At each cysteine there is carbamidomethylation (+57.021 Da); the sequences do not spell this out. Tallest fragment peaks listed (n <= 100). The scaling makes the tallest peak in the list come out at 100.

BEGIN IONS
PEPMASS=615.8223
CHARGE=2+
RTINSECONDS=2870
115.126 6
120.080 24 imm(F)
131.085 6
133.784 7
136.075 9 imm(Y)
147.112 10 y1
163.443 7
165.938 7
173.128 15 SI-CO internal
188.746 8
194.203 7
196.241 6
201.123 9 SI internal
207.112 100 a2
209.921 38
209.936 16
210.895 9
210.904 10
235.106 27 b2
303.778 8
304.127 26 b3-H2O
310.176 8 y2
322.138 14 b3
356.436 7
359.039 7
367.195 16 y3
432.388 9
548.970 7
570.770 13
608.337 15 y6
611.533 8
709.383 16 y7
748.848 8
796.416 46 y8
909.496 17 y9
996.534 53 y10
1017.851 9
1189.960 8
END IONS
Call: SFSISTGALGYK (0.99)
PTMs: none
Elemental formula: C56H87N13O18
Theoretical neutral mass: 1229.6292 Da
Error: +0.7 ppm
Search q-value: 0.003

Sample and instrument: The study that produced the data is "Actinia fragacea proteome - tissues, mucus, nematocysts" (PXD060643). The sample under study is from Actinia fragacea. Cleaved with trypsin. Note that the instrument was Q Exactive HF.